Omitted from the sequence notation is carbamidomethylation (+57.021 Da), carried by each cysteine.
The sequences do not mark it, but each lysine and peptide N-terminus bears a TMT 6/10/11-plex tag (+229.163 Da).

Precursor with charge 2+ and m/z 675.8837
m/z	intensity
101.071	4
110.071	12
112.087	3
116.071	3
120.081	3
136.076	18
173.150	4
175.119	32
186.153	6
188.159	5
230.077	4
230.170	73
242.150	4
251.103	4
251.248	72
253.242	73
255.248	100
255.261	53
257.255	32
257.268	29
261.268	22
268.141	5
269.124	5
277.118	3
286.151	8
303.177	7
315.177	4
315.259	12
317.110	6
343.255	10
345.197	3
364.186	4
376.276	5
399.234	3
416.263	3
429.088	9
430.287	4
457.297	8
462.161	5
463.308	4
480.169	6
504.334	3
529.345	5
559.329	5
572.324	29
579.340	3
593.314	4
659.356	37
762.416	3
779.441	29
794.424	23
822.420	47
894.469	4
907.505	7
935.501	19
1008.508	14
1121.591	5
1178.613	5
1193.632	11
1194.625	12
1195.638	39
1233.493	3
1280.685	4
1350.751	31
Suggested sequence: LNDSYLLQR (high, 99%)
Molecular formula: C57[13C]4H100N15[15N]O18 | Precursor error: +1.7 ppm | Bonds covered: 8 of 8 | From protein: Spectrin alpha, non-erythrocytic 1 (A0A3Q2CL27) | Protein's organism: Cyprinodon variegatus
Assigned peaks: 101.071 [immonium Q], 112.087 [immonium R-NH3], 136.076 [immonium Y], 175.119 [y(1)], 230.170 [whole tag], 286.151 [y(2)-NH3], 303.177 [y(2)], 315.259 [a(1)], 317.110 [int NDS], 343.255 [b(1)], 364.186 [int SYL], 399.234 [y(3)-NH3], 416.263 [y(3)], 457.297 [b(2)], 480.169 [int NDSY], 529.345 [y(4)], 572.324 [b(3)], 659.356 [b(4)], 762.416 [y(6)-NH3], 779.441 [y(6)], 794.424 [a(5)], 822.420 [b(5)], 894.469 [y(7)], 907.505 [a(6)], 935.501 [b(6)], 1008.508 [y(8)], 1350.751 [precursor]

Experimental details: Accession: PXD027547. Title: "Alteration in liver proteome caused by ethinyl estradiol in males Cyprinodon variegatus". Biological source: Cyprinodon variegatus. Proteolytic enzyme: trypsin. The mass spectrometer used for acquisition was LTQ Orbitrap Elite.